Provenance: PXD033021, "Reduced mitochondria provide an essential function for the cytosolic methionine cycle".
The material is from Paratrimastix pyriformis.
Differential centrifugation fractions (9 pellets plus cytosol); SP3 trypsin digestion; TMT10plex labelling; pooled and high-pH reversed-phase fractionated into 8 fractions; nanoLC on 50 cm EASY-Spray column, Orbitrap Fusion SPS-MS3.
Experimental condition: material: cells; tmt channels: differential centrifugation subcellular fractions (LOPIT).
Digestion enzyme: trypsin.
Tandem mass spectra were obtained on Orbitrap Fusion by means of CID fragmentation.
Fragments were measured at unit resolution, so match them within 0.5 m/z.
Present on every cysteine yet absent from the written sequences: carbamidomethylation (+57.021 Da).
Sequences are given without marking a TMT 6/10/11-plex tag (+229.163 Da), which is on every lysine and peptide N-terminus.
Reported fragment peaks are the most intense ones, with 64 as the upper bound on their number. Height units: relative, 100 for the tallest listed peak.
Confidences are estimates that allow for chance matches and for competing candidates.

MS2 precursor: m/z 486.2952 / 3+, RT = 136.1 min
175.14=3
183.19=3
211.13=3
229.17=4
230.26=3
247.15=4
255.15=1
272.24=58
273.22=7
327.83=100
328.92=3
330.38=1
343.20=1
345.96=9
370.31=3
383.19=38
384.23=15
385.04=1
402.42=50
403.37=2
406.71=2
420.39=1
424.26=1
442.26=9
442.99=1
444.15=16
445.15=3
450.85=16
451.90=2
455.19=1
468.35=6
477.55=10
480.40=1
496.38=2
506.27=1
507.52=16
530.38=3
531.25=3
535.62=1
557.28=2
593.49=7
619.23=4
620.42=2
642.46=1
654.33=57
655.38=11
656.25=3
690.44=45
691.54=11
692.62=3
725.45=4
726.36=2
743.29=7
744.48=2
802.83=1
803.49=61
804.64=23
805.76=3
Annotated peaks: 327.83 = y6²⁺ | 803.49 = b5 | 272.24 = y2 | 654.33 = y6 | 402.42 = b5²⁺ | 690.44 = b4 | 804.64 = b5+i | 450.85 = b6²⁺ | 444.15 = y4 | 507.52 = b7²⁺ | 655.38 = y6+i | 691.54 = b4+i | 442.26 = b6-H2O²⁺ or b6-NH3²⁺ | 345.96 = b4²⁺ | 593.49 = b9²⁺ | 619.23 = b3 | 445.15 = y4+i | 175.14 = y1 | 557.28 = y5 | 620.42 = b3+i
Putative peptide: IYLALPLGDPR
Probability: 99%
Other possibilities: none close
Calculated mass: 1455.8652 Da; Precursor error: -1.0 ppm; Explained intensity: 77%; Backbone bonds with an ion: 7 of 10; Protein's organism: Paratrimastix pyriformis; Order not fixed by the main ion series: I1-L3, G8-D9